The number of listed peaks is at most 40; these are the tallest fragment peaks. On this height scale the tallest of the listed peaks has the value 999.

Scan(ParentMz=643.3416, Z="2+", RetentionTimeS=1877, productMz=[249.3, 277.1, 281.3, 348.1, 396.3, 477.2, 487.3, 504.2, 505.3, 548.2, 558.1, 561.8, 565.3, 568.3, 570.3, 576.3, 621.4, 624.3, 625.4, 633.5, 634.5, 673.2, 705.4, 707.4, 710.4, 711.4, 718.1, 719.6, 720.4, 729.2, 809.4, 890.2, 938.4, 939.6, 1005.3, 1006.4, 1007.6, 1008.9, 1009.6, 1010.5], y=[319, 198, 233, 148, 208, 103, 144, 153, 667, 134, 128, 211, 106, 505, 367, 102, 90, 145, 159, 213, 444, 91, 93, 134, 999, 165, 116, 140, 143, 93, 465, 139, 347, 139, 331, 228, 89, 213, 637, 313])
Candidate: unassigned
Observed mass: 1284.669 Da

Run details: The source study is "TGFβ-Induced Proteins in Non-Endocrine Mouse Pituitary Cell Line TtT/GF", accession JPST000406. Source organism: Mus musculus. The sample: strain: TtT/GF; material: cultured cells; silac mix: vehicle (light) and SB431542 TGFβ receptor I inhibitor (heavy); fraction: fraction 4. Proteolysis: trypsin. The instrument in this experiment was LTQ Orbitrap. The fragment scans are low resolution (about ±0.5 m/z).